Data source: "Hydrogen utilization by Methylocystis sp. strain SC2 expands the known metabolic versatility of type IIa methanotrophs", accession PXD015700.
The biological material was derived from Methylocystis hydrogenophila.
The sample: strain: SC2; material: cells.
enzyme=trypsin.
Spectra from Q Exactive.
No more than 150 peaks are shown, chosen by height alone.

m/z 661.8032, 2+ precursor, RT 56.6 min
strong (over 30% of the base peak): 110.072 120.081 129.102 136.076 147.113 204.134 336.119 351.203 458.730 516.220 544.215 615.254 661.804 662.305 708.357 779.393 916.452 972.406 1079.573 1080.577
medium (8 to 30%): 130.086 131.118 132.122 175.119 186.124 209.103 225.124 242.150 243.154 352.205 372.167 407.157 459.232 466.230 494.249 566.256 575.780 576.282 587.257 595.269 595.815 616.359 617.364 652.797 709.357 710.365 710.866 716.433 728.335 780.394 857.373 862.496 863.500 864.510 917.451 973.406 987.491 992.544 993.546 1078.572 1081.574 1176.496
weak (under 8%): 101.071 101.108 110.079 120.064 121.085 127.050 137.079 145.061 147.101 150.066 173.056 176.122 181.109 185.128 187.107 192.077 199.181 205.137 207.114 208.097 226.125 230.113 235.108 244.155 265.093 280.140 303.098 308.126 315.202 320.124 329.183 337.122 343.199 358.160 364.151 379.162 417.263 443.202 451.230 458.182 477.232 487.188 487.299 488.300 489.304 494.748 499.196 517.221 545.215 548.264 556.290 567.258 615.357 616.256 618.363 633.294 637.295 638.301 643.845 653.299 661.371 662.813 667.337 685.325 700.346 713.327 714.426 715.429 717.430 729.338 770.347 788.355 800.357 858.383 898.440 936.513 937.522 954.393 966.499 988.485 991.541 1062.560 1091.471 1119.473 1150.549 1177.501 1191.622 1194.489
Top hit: GDYAHALEDFGK (firm, 99%)
PTMs: none
Elemental formula: C59H83N15O20
Calculated monoisotopic mass: 1321.5939 Da
Share of listed intensity explained: 71%
Backbone bonds with an ion: 11 of 11
Ion assignments: 136.076 is imm. Y, 661.804 is precursor++, 351.203 is y3, 779.393 is y7, 458.730 is y8++, 204.134 is y2, 110.072 is imm. H, 916.452 is y8, 129.102 is y1-H2O, 662.305 is precursor++ iso1, 336.119 is b3, 147.113 is y1, 972.406 is b9, 615.254 is b6, 708.357 is y6, 120.081 is imm. F, 516.220 is a5, 544.215 is b5, 209.103 is int AH, 459.232 is y8++ iso1, 780.394 is y7 iso1, 575.780 is y10++, 130.086 is y1-NH3, 494.249 is y9++, 466.230 is y4, 186.124 is y2-H2O, 987.491 is y9, 917.451 is y8 iso1, 595.269 is y5, 576.282 is y10++ iso1, 728.335 is b7, 587.257 is a6, 973.406 is b9 iso1, 857.373 is b8, 709.357 is y6 iso1, 407.157 is b4, 372.167 is int YAH, 1176.496 is b11, 352.205 is y3 iso1, 652.797 is precursor-H2O++, 1119.473 is b10, 545.215 is b5 iso1, 494.748 is y9++ iso1, 517.221 is a5 iso1, 181.109 is int AH-CO, 616.256 is b6 iso1, 451.230 is int HALE, 173.056 is b2, 633.294 is y11++, 280.140 is int AHA, 337.122 is b3 iso1, 653.299 is precursor-H2O++ iso1, 858.383 is b8 iso1, 729.338 is b7 iso1, 137.079 is imm. Y iso1, 700.346 is a7, 235.108 is int YA, 187.107 is y2-NH3, 320.124 is int DFG, 443.202 is int YAHA, 954.393 is b9-H2O, 379.162 is a4, 1150.549 is y10, 358.160 is int LED, 145.061 is a2, 207.114 is int YA-CO, 1177.501 is b11 iso1, 898.440 is y8-H2O, 121.085 is imm. F iso1, 185.128 is int AL, 205.137 is y2 iso1, 101.108 is imm. K